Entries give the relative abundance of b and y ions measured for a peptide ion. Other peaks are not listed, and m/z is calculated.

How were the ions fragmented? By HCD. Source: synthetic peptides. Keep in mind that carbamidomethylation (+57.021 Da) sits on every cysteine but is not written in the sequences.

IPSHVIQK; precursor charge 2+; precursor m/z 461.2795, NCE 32
147.113  130 <y(1)>
211.144  50 <b(2)>
275.171  50 <y(2)>
312.695  130 <y(5)^2+>
356.211  120 <y(6)^2+>
388.255  120 <y(3)>
404.737  999 <y(7)^2+>
487.324  120 <y(4)>
534.303  220 <b(5)>
624.383  160 <y(5)>
647.388  40 <b(6)>
711.415  320 <y(6)>
808.468  330 <y(7)>

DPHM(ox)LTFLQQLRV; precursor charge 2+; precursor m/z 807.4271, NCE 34
274.187  70 <y(2)>
350.146  170 <b(3)>
387.271  50 <y(3)>
497.181  60 <b(4)>
515.330  80 <y(4)>
610.265  20 <b(5)>
632.858  20 <y(10)^2+>
643.389  150 <y(5)>
701.387  999 <y(11)^2+>
749.914  709 <y(12)^2+>
756.473  180 <y(6)>
903.541  220 <y(7)>
1004.589  360 <y(8)>
1117.673  430 <y(9)>
1264.708  210 <y(10)>

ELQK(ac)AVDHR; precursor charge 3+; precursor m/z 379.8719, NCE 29
156.593  50 <y(2)^2+>
175.119  220 <y(1)>
214.106  40 <y(3)^2+>
263.640  60 <y(4)^2+>
299.159  130 <y(5)^2+>
312.178  999 <y(2)>
384.212  220 <y(6)^2+>
427.205  480 <y(3)>
448.241  20 <y(7)^2+>
526.273  260 <y(4)>
597.310  380 <y(5)>
767.416  40 <y(6)>

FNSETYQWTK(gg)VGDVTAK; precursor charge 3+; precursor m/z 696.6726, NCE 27
147.113  210 <y(1)>
218.150  100 <y(2)>
262.119  689 <b(2)>
319.198  190 <y(3)>
349.151  180 <b(3)>
418.266  180 <y(4)>
466.264  310 <y(8)^2+>
516.788  280 <y(9)^2+>
533.293  90 <y(5)>
579.241  80 <b(5)>
590.314  999 <y(6)>
609.828  220 <y(10)^2+>
673.857  100 <y(11)^2+>
689.383  839 <y(7)>
755.388  160 <y(12)^2+>
805.912  320 <y(13)^2+>
913.950  739 <y(15)^2+>
931.521  490 <y(8)>
970.971  180 <y(16)^2+>
1032.568  450 <y(9)>
1218.648  509 <y(10)>

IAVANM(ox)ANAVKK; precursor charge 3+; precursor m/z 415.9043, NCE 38
147.113  749 <y(1)>
185.128  999 <b(2)>
275.208  939 <y(2)>
284.197  160 <b(3)>
355.234  70 <b(4)>
374.276  320 <y(3)>
389.218  120 <y(7)^2+>
445.313  380 <y(4)>
446.239  200 <y(8)^2+>
469.277  150 <b(5)>
481.758  160 <y(9)^2+>
559.356  490 <y(5)>
630.393  749 <y(6)>
777.429  210 <y(7)>
891.472  190 <y(8)>
962.509  230 <y(9)>

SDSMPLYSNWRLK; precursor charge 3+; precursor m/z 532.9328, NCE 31
147.113  50 <y(1)>
203.066  240 <b(2)>
260.197  30 <y(2)>
290.098  190 <b(3)>
416.298  20 <y(3)>
483.761  100 <y(7)^2+>
540.303  70 <y(8)^2+>
588.830  999 <y(9)^2+>
602.377  50 <y(4)>
654.350  80 <y(10)^2+>
697.866  100 <y(11)^2+>
716.420  50 <y(5)>
755.380  40 <y(12)^2+>
803.452  210 <y(6)>
966.516  380 <y(7)>
1079.600  100 <y(8)>
1176.652  130 <y(9)>

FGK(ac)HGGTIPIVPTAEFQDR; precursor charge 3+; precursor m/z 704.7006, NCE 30
175.119  80 <y(1)>
375.203  20 <b(3)>
418.204  20 <y(3)>
420.722  30 <b(8)^2+>
469.248  270 <b(9)^2+>
482.230  529 <y(8)^2+>
525.790  60 <b(10)^2+>
531.764  50 <y(9)^2+>
565.273  80 <y(4)>
569.283  20 <b(5)>
575.324  20 <b(11)^2+>
626.305  10 <b(6)>
636.833  20 <y(11)^2+>
693.375  20 <y(12)^2+>
694.315  80 <y(5)>
727.352  60 <b(7)>
765.353  200 <y(6)>
840.436  320 <b(8)>
866.400  160 <y(7)>
937.489  20 <b(9)>
963.453  999 <y(8)>
1050.573  240 <b(10)>
1062.521  80 <y(9)>
1149.641  170 <b(11)>
1272.658  20 <y(11)>

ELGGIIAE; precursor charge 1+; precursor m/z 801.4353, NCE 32
148.060  70 <y(1)>
219.098  140 <y(2)>
243.134  250 <b(2)>
300.155  80 <b(3)>
332.182  100 <y(3)>
357.177  999 <b(4)>
470.261  829 <b(5)>
583.345  100 <b(6)>
654.382  40 <b(7)>

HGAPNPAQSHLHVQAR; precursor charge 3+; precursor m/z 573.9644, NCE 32
175.119  519 <y(1)>
195.088  949 <b(2)>
239.114  150 <b(5)^2+>
246.156  360 <y(2)>
266.125  779 <b(3)>
287.640  100 <b(6)^2+>
305.675  160 <y(5)^2+>
374.215  160 <y(3)>
430.746  200 <y(7)^2+>
473.283  350 <y(4)>
474.262  250 <y(8)^2+>
477.220  759 <b(5)>
499.234  180 <b(10)^2+>
573.810  559 <y(10)^2+>
610.342  849 <y(5)>
622.336  999 <y(11)^2+>
645.310  260 <b(7)>
673.839  100 <b(13)^2+>
679.358  90 <y(12)^2+>
723.426  529 <y(6)>
727.884  889 <y(13)^2+>
763.403  260 <y(14)^2+>
773.369  230 <b(8)>
791.914  490 <y(15)^2+>
947.517  490 <y(8)>
1075.576  210 <y(9)>
1243.665  210 <y(11)>

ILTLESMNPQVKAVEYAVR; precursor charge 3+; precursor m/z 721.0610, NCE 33
175.119  480 <y(1)>
227.175  839 <b(2)>
328.223  380 <b(3)>
508.288  200 <y(4)>
630.359  999 <y(11)^2+>
637.330  280 <y(5)>
687.380  300 <y(12)^2+>
736.399  260 <y(6)>
752.901  220 <y(13)^2+>
796.417  799 <y(14)^2+>
807.436  579 <y(7)>
860.938  919 <y(15)^2+>
917.480  400 <y(16)^2+>
935.531  579 <y(8)>
968.004  879 <y(17)^2+>
1024.546  280 <y(18)^2+>
1034.599  260 <y(9)>
1259.711  699 <y(11)>
1373.754  80 <y(12)>

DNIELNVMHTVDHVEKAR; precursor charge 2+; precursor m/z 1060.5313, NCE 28
175.119  200 <y(1)>
230.077  200 <b(2)>
343.161  200 <b(3)>
472.204  200 <b(4)>
739.421  999 <y(6)>
768.391  200 <y(13)^2+>
798.399  400 <b(7)>
824.933  599 <y(14)^2+>
854.448  200 <y(7)>
889.454  400 <y(15)^2+>
1003.018  799 <y(17)^2+>
1054.564  599 <y(9)>
1191.623  599 <y(10)>
1322.663  400 <y(11)>
1381.642  200 <b(12)>

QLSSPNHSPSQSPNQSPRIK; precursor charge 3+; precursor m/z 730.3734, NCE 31
147.113  78 <y(1)>
242.150  255 <b(2)>
329.182  59 <b(3)>
470.272  764 <y(8)^2+>
513.351  255 <y(4)>
513.788  294 <y(9)^2+>
600.383  294 <y(5)>
669.860  215 <y(12)^2+>
713.376  333 <y(13)^2+>
728.441  176 <y(6)>
842.484  196 <y(7)>
887.453  450 <y(16)^2+>
930.969  176 <y(17)^2+>
939.537  999 <y(8)>
965.462  78 <b(18)^2+>
974.485  803 <y(18)^2+>
1026.569  255 <y(9)>
1031.027  59 <y(19)^2+>
1338.712  274 <y(12)>

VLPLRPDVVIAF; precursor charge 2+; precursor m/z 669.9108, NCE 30
166.086  569 <y(1)>
213.160  390 <b(2)>
237.123  719 <y(2)>
310.213  10 <b(3)>
350.207  60 <y(3)>
396.242  10 <b(7)^2+>
445.777  380 <b(8)^2+>
495.311  160 <b(9)^2+>
551.853  40 <b(10)^2+>
579.398  60 <b(5)>
791.477  100 <b(7)>
890.546  639 <b(8)>
916.525  10 <y(8)>
989.614  999 <b(9)>
1029.609  10 <y(9)>
1102.698  460 <b(10)>
1126.662  400 <y(10)>
1173.735  100 <b(11)>

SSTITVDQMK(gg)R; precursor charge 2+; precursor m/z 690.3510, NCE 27
175.119  90 <y(1)>
276.119  110 <b(3)>
389.203  50 <b(4)>
417.257  60 <y(2)>
490.251  70 <b(5)>
496.253  60 <y(7)^2+>
548.297  60 <y(3)>
552.795  40 <y(8)^2+>
603.319  110 <y(9)^2+>
676.356  120 <y(4)>
791.383  569 <y(5)>
890.451  430 <y(6)>
991.499  999 <y(7)>
1104.583  140 <y(8)>
1205.583  30 <b(10)>